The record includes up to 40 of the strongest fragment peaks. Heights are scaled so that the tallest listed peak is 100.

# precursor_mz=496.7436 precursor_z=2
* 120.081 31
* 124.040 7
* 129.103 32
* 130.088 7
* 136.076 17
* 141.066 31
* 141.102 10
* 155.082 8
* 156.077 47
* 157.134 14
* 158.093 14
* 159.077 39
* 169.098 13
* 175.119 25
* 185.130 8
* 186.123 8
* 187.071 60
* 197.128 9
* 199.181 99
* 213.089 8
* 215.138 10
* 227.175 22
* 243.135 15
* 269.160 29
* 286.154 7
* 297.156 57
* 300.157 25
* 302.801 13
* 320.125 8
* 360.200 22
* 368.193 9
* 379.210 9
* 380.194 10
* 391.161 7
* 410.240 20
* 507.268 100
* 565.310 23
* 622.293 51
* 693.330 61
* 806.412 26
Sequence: GELADFGAGR - secure, 99%
Modifications: none
Formula: C42H65N13O15
Error: +0.3 ppm
Cleavages seen: 6 of 9
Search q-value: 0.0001
Precursor neutral mass: 991.473 Da
Annotated peaks: immonium F 120.08 | int LA-CO 157.13 | y(1)-NH3 158.09 | a(2) 159.08 | y(1) 175.12 | int LA 185.13 | b(2) 187.07 | int EL-CO 215.14 | int EL 243.14 | y(3)-NH3 286.15 | b(3) 300.16 | int DFG 320.13 | y(4) 360.20 | int ADFG 391.16 | y(5) 507.27 | y(6) 622.29 | y(7) 693.33 | y(8) 806.41

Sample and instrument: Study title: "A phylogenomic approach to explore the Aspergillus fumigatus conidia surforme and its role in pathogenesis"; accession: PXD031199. Recorded for this sample: material: conidial surface peptides (trypsin shaving); medium: potato dextrose agar. Protein digestion was performed with trypsin. Recorded on Q Exactive HF.